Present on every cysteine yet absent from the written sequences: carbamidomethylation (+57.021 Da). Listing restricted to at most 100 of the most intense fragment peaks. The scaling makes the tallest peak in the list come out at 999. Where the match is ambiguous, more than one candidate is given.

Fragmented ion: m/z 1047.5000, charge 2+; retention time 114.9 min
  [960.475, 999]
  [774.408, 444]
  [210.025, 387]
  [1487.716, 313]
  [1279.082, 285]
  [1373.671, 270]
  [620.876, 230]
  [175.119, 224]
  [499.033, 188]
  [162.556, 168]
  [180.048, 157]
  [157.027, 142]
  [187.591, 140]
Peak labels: 175.119 y1 | 774.408 y7 | 960.475 y9 | 1373.671 y12 | 1487.716 y13
Possible peptides:
1. STISSMNWNLADGNTEVVR, 90%
Modifications: none; Chemical formula: C87H140N26O32S; Mass error: +0.3 ppm; Bonds covered: 5 of 18

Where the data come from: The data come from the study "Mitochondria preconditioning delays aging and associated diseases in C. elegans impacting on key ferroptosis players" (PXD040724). Species: Caenorhabditis elegans. The study asks whether mild iron depletion, through frataxin silencing or the iron chelator bipyridine, protects C. elegans against hypoxia-, age- and proteotoxicity-induced neuromuscular decline, possibly by counteracting ferroptosis. Proteomics of worm lysates was used to examine the mechanism. The sample: material: whole worms; extract: tryptic digest of worm lysate. Digestion was done with trypsin. Recorded on Q Exactive.